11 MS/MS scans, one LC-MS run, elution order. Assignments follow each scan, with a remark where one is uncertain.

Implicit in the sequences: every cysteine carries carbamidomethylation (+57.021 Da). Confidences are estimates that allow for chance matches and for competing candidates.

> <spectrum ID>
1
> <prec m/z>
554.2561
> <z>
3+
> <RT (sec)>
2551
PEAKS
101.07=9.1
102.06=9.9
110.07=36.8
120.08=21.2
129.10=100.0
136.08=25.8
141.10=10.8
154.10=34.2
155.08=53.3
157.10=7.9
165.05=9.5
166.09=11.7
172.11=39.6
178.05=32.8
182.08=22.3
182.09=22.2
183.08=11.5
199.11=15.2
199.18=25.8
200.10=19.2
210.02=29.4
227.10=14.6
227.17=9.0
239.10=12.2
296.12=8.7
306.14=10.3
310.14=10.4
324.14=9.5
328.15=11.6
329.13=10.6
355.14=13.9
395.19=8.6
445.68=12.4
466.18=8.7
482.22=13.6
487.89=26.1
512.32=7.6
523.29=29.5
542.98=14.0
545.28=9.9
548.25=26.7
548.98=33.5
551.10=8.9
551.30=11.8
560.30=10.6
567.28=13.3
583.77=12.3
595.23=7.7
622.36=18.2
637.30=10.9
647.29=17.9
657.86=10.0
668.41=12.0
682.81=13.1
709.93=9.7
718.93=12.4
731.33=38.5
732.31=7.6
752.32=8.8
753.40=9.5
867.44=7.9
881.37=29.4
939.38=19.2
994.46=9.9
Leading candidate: QAPACHENMVKVGGY (confidence 0.99)
Monoisotopic mass: 1659.7497 Da | Explained intensity: 41% | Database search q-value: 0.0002
Explained peaks:
- a(1), 101.07
- imm(E), 102.06
- imm(H), 110.07
- imm(Y), 136.08
- a(2), 172.11
- y(1), 182.08
- b(2)-H2O, 182.09
- b(2)-NH3, 183.08
- b(2), 200.10
- y(2), 239.10
- y(3), 296.12
- b(6)-H2O++, 324.14
- PAC internal, 329.13
- y(4), 395.19
- b(8)-H2O++, 445.68
- PACH internal, 466.18
- y(13)+++, 487.89
- y(5), 523.29
- precursor-H2O+++, 548.25
- y(10)++, 567.28
- PACHE internal, 595.23
- y(6), 622.36
- y(11)++, 647.29
- y(12)++, 682.81
- y(13)++, 731.33
- y(7), 753.40
- y(8), 867.44

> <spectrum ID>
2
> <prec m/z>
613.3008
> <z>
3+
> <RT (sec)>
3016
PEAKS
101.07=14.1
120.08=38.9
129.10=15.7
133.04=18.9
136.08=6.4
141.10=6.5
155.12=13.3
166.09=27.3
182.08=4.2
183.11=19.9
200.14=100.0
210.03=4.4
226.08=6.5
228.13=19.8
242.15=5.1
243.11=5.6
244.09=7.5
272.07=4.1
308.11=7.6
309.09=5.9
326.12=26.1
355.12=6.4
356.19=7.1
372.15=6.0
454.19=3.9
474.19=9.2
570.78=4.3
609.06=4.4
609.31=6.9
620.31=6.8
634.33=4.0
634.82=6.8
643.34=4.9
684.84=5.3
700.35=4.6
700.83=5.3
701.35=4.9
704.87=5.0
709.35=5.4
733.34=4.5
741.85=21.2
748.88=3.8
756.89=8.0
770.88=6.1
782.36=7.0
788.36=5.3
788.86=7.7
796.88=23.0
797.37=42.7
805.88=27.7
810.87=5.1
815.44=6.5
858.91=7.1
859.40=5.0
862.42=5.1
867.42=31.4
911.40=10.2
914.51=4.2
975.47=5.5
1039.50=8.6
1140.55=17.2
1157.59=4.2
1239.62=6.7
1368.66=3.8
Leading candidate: NLQNEVTKERTAQCF (confidence 0.99)
Monoisotopic mass: 1836.8788 Da | Explained intensity: 67% | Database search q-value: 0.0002
Explained peaks:
- imm(Q), 101.07
- imm(F), 120.08
- imm(C(cam)), 133.04
- y(1), 166.09
- a(2), 200.14
- NE-H2O internal, 226.08
- b(2), 228.13
- LQ internal, 242.15
- QN internal, 243.11
- NE internal, 244.09
- y(2)-H2O, 308.11
- y(2), 326.12
- b(3), 356.19
- QNE internal, 372.15
- y(9)++, 570.78
- y(10)++, 620.31
- y(11)++, 684.84
- y(12)-NH3++, 733.34
- y(12)++, 741.85
- b(13)++, 756.89
- y(6), 782.36
- y(13)-H2O++, 796.88
- y(13)-NH3++, 797.37
- y(13)++, 805.88
- y(14)++, 862.42
- y(7), 911.40
- y(8), 1039.50
- y(9), 1140.55
- y(10), 1239.62
- y(11), 1368.66

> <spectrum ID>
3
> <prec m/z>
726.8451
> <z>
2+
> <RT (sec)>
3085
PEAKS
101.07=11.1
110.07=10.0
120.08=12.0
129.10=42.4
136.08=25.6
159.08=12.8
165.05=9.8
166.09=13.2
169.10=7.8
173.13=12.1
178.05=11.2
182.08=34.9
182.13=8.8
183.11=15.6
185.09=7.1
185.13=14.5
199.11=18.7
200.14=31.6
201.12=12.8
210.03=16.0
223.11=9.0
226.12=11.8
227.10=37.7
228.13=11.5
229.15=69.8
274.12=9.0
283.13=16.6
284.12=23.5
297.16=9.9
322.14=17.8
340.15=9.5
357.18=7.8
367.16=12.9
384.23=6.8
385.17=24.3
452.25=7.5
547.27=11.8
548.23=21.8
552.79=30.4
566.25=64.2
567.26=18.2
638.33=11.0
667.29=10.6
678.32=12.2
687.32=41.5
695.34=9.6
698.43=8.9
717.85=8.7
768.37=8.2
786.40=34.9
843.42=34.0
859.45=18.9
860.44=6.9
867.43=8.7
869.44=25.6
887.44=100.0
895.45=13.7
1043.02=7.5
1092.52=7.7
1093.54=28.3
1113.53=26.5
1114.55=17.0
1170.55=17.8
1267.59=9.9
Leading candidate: LNRMGDVTPEGTY (confidence 0.99)
Monoisotopic mass: 1451.6715 Da | Explained intensity: 56% | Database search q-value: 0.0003
Explained peaks:
- imm(Y), 136.08
- GT internal, 159.08
- VT-CO internal, 173.13
- y(1), 182.08
- VT-H2O internal, 183.11
- TP internal, 199.11
- a(2), 200.14
- VT internal, 201.12
- PE internal, 227.10
- b(2), 228.13
- y(2), 283.13
- PEG internal, 284.12
- y(3)-H2O, 322.14
- y(3), 340.15
- b(3), 384.23
- TPEG internal, 385.17
- y(5)-H2O, 548.23
- y(5), 566.25
- y(6), 667.29
- b(6), 687.32
- precursor-H2O++, 717.85
- b(7)-H2O, 768.37
- b(7), 786.40
- a(8), 859.45
- b(8)-H2O, 869.44
- b(8), 887.44
- b(10), 1113.53
- b(11), 1170.55

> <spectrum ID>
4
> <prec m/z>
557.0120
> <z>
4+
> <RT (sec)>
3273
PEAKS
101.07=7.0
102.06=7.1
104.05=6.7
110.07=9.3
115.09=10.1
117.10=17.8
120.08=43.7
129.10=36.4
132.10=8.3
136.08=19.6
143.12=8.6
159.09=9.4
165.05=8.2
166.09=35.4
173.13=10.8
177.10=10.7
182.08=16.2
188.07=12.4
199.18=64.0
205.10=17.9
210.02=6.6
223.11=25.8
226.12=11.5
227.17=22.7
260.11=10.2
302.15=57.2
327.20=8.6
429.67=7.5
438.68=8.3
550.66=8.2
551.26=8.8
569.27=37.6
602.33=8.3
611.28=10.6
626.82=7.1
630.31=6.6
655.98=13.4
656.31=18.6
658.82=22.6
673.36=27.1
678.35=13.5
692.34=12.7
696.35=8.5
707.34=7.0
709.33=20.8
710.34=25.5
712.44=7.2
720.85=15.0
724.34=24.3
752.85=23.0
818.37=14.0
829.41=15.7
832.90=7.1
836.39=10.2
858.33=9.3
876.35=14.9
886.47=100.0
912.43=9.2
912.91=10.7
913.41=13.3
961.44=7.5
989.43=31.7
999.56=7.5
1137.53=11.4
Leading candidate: VCEERDVSLPQSEHKEPW (confidence 0.75) or VCEERDSVLPQSEHKEPW (confidence 0.15)
Explained peaks (first sequence):
- imm(Q), 101.07
- imm(E), 102.06
- imm(H), 110.07
- imm(W), 159.09
- y(1), 205.10
- b(2), 260.11
- y(2), 302.15
- y(9)++, 569.27
- y(16)+++, 655.98
- y(16)+++ isotope, 656.31
- y(5), 696.35
- y(17)+++, 709.33
- y(12)-NH3++, 710.34
- y(7), 912.43
- y(9), 1137.53
Another precursor seems to contribute: IIGGVAARDQL [z=2] - y(1) 132.10, b(2) 227.17, y(5) 602.33, y(6) 673.36, y(9) 886.47, y(10) 999.56

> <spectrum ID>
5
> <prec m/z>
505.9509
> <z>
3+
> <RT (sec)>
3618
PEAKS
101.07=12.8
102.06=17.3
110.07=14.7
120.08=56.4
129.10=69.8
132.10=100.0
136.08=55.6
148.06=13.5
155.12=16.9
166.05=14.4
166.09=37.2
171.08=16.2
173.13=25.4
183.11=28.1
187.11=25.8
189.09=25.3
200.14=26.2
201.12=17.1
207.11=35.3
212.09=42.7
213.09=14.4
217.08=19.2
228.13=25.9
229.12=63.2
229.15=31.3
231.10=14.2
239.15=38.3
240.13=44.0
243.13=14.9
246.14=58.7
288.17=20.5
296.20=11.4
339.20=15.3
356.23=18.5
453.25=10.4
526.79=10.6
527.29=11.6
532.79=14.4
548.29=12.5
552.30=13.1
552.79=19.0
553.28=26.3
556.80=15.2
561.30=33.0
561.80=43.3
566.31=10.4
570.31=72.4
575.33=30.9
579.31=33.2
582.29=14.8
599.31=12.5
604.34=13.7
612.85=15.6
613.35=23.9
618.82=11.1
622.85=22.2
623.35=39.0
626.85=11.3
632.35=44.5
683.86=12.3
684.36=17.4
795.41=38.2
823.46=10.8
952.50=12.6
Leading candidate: QKVNEKIETSINL (confidence 0.90)
Monoisotopic mass: 1514.8304 Da | Explained intensity: 39% | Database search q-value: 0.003
Explained peaks:
- a(1), 101.07
- imm(E), 102.06
- b(2)-H2O++, 120.08
- y(1), 132.10
- y(2)-H2O, 228.13
- y(2)-NH3, 229.12
- b(2)-H2O, 239.15
- b(2)-NH3, 240.13
- y(2), 246.14
- b(3)-NH3, 339.20
- b(3), 356.23
- b(4)-NH3, 453.25
- b(9)-H2O++, 526.79
- b(9)-NH3++, 527.29
- b(10)-H2O++, 570.31
- b(10)++, 579.31
- b(5)-NH3, 582.29
- b(5), 599.31
- b(11)-H2O++, 626.85
- b(12)-H2O++, 683.86
- b(12)-NH3++, 684.36
- b(8)-NH3, 952.50

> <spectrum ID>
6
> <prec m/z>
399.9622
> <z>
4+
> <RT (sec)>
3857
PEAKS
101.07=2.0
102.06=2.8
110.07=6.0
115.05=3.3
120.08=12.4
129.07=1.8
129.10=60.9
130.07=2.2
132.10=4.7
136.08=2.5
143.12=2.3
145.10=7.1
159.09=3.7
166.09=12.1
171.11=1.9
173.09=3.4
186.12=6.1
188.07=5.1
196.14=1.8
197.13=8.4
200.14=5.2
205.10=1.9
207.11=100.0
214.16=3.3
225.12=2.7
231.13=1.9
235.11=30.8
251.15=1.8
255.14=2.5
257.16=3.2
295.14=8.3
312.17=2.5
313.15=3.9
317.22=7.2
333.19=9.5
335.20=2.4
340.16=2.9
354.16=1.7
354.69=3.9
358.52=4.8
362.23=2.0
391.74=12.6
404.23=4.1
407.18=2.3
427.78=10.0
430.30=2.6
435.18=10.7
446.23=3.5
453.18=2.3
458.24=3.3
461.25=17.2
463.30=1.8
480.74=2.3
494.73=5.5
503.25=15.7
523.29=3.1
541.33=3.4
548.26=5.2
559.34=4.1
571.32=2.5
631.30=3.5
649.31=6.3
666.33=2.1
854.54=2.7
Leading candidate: EWHITKGGNIGAKW (confidence 0.90)
Monoisotopic mass: 1595.8209 Da | Explained intensity: 19% | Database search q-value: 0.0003
Explained peaks:
- a(1), 102.06
- imm(H), 110.07
- imm(W), 159.09
- y(1), 205.10
- y(4)++, 231.13
- y(2), 333.19
- y(3), 404.23
- b(3)-H2O, 435.18
- b(8)-H2O++, 446.23
- b(3), 453.18
- y(4), 461.25
- b(9)-H2O++, 503.25
- b(4)-H2O, 548.26
- b(5)-H2O, 649.31

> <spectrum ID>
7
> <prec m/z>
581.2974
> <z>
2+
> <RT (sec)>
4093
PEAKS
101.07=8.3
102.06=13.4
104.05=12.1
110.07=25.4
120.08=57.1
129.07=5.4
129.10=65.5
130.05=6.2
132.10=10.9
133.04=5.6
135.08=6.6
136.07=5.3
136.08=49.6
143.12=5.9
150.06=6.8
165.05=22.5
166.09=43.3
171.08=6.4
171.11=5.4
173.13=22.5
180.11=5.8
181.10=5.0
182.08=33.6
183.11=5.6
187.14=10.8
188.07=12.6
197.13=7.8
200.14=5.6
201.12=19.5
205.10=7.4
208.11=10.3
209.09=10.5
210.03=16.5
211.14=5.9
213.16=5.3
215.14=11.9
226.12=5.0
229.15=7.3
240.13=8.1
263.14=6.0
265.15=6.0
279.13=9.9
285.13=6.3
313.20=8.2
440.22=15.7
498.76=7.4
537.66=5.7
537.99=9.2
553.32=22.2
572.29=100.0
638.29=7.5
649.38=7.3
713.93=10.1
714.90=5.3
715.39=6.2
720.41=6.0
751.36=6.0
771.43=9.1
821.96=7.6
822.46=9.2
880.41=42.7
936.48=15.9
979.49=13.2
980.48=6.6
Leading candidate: QPDTGRIEVF (confidence 0.90)
Monoisotopic mass: 1160.5826 Da | Explained intensity: 39% | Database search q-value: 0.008
Explained peaks:
- a(1), 101.07
- imm(E), 102.06
- imm(F), 120.08
- y(1), 166.09
- b(2)-H2O, 208.11
- b(2)-NH3, 209.09
- b(2), 226.12
- y(2), 265.15
- b(8)-H2O++, 440.22
- b(9)++, 498.76
- precursor-H2O++, 572.29
- b(6)-NH3, 638.29
- y(6), 720.41
- b(8)-NH3, 880.41
- y(8), 936.48
- b(9)-NH3, 979.49

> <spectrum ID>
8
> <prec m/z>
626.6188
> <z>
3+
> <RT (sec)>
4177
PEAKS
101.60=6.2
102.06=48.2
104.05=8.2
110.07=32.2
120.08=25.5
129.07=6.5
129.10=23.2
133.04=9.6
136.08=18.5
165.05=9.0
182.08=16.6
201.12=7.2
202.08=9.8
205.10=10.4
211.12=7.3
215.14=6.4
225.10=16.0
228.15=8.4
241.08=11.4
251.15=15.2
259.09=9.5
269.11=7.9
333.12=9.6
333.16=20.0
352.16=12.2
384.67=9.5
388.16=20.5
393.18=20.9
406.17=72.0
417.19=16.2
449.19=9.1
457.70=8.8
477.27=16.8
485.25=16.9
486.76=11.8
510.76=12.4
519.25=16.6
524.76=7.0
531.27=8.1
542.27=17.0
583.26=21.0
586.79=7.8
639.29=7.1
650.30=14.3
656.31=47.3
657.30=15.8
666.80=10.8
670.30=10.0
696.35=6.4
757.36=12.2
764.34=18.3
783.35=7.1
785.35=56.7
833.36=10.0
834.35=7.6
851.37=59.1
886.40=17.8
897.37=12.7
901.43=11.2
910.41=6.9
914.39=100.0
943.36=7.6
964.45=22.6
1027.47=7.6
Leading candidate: ARAGEGNEEISNMIHSY (confidence 0.99)
Monoisotopic mass: 1876.8374 Da | Explained intensity: 73% | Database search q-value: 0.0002
Explained peaks:
- imm(E), 102.06
- imm(M), 104.05
- imm(H), 110.07
- AG internal, 129.07
- imm(Y), 136.08
- y(1), 182.08
- IS internal, 201.12
- SN internal, 202.08
- b(2)-NH3, 211.12
- HS internal, 225.10
- b(2), 228.15
- EE-H2O internal, 241.08
- IH internal, 251.15
- EE internal, 259.09
- y(2), 269.11
- SNM internal, 333.12
- b(8)-NH3++, 384.67
- y(3)-H2O, 388.16
- b(8)++, 393.18
- y(3), 406.17
- b(9)-NH3++, 449.19
- b(9)++, 457.70
- b(5), 485.25
- y(4), 519.25
- b(6), 542.27
- b(7)-NH3, 639.29
- y(5), 650.30
- b(7), 656.31
- a(8), 757.36
- y(6), 764.34
- b(8), 785.35
- y(7)-H2O, 833.36
- y(7)-NH3, 834.35
- y(7), 851.37
- a(9), 886.40
- b(9)-NH3, 897.37
- b(9), 914.39
- y(8), 964.45
- b(10), 1027.47

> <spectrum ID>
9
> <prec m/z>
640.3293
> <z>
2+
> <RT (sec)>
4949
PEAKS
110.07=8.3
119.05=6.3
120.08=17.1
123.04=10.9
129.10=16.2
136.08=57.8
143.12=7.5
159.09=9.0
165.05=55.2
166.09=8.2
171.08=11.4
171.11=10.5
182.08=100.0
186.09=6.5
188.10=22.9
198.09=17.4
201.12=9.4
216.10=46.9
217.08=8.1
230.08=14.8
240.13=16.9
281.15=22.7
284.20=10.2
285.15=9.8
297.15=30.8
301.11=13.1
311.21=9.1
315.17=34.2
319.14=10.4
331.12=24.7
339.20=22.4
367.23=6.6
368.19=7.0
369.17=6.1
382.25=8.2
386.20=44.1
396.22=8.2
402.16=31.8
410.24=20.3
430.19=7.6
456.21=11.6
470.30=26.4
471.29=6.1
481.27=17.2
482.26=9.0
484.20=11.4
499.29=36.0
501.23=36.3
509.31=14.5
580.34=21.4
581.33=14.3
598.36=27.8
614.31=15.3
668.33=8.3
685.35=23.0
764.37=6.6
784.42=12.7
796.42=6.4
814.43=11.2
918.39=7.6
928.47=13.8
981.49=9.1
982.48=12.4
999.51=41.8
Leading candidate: NTVALVTDNAVY (confidence 0.99)
Monoisotopic mass: 1278.6456 Da | Explained intensity: 63% | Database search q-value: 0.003
Explained peaks:
- imm(Y), 136.08
- VA-CO internal, 143.12
- VA internal, 171.11
- y(1), 182.08
- NA internal, 186.09
- a(2), 188.10
- b(2)-H2O, 198.09
- TV internal, 201.12
- b(2), 216.10
- TD internal, 217.08
- DN internal, 230.08
- y(2), 281.15
- VAL internal, 284.20
- NAV internal, 285.15
- b(3)-H2O, 297.15
- DNA internal, 301.11
- b(3), 315.17
- TDN internal, 331.12
- b(4)-H2O, 368.19
- b(4)-NH3, 369.17
- b(4), 386.20
- TDNA internal, 402.16
- VTDN internal, 430.19
- a(5), 471.29
- b(5)-NH3, 482.26
- b(5), 499.29
- b(6)-H2O, 580.34
- b(6)-NH3, 581.33
- b(6), 598.36
- b(8)-H2O, 796.42
- b(8), 814.43
- b(9), 928.47
- b(10)-H2O, 981.49
- b(10)-NH3, 982.48
- b(10), 999.51

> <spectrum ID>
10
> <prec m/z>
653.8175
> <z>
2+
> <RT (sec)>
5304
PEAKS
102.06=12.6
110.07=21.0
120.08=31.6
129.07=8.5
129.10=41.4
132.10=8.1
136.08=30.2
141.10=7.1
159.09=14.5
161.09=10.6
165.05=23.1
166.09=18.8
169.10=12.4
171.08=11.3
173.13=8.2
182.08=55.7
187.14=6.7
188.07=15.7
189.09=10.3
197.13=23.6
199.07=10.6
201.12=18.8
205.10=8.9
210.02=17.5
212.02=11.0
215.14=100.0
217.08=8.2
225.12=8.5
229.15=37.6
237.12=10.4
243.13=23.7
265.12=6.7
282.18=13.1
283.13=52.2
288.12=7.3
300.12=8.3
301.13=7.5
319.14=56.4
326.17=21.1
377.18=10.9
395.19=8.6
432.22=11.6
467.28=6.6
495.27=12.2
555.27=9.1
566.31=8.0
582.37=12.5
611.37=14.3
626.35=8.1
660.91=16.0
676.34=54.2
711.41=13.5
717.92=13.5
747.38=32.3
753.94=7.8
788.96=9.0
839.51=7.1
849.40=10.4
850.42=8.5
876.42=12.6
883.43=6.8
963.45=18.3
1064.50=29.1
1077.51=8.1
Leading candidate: EITSEAPFLHY (confidence 0.99)
Monoisotopic mass: 1305.6241 Da | Explained intensity: 54% | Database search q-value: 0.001
Explained peaks:
- a(1), 102.06
- imm(H), 110.07
- imm(F), 120.08
- imm(Y), 136.08
- AP-CO internal, 141.10
- TS-CO internal, 161.09
- AP internal, 169.10
- TS-H2O internal, 171.08
- y(1), 182.08
- TS internal, 189.09
- SE-H2O internal, 199.07
- a(2), 215.14
- SE internal, 217.08
- b(2)-H2O, 225.12
- b(2), 243.13
- SEA internal, 288.12
- y(2)-H2O, 301.13
- y(2), 319.14
- b(3)-H2O, 326.17
- y(3), 432.22
- PFLH internal, 495.27
- y(5), 676.34
- y(6), 747.38
- y(7), 876.42
- y(8), 963.45
- y(9), 1064.50

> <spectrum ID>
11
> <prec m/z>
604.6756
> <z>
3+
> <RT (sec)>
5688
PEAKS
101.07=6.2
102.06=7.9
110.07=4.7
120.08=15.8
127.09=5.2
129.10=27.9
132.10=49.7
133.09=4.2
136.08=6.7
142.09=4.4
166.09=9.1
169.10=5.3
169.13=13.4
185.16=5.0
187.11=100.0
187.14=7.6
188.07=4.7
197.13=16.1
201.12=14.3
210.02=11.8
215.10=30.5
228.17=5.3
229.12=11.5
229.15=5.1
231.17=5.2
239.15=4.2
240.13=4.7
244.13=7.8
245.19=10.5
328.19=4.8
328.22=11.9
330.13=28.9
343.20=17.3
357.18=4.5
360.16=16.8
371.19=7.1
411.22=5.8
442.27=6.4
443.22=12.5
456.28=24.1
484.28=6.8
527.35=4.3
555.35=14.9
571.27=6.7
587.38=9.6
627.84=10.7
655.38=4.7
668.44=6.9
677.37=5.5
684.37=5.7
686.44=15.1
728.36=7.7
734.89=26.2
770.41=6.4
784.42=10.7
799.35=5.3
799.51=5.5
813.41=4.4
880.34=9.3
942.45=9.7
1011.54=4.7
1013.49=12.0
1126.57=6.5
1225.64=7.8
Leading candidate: DVDLQKNEAIVKDVLL (confidence 0.99)
Monoisotopic mass: 1811.0040 Da | Explained intensity: 61% | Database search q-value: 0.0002
Explained peaks:
- imm(Q), 101.07
- imm(E), 102.06
- y(1), 132.10
- a(2), 187.11
- DL-CO internal, 201.12
- b(2), 215.10
- VK internal, 228.17
- DL internal, 229.12
- KD internal, 244.13
- y(2), 245.19
- VDL internal, 328.19
- b(3), 330.13
- VKD internal, 343.20
- DLQ internal, 357.18
- VKDV internal, 442.27
- b(4), 443.22
- IVKD internal, 456.28
- b(5), 571.27
- y(5), 587.38
- b(12)++, 677.37
- y(6), 686.44
- b(13)++, 734.89
- b(14)++, 784.42
- b(7), 813.41
- b(8), 942.45
- b(9), 1013.49
- b(10), 1126.57
- b(11), 1225.64

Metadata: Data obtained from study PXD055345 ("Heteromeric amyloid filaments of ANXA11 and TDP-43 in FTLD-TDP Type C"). The origin of the sample is Homo sapiens. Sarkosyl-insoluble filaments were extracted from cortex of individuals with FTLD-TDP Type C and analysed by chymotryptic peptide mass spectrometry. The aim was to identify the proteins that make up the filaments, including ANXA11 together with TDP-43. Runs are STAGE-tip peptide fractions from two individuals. Recorded for this sample: material: prefrontal cortex, sarkosyl-insoluble filament extract; clinical group: FTLD-TDP type C; extract: sarkosyl-insoluble, chymotrypsin digest; fraction: 2. Protease used: chymotrypsin. MS2 spectra: HCD, acquired on Q Exactive Plus.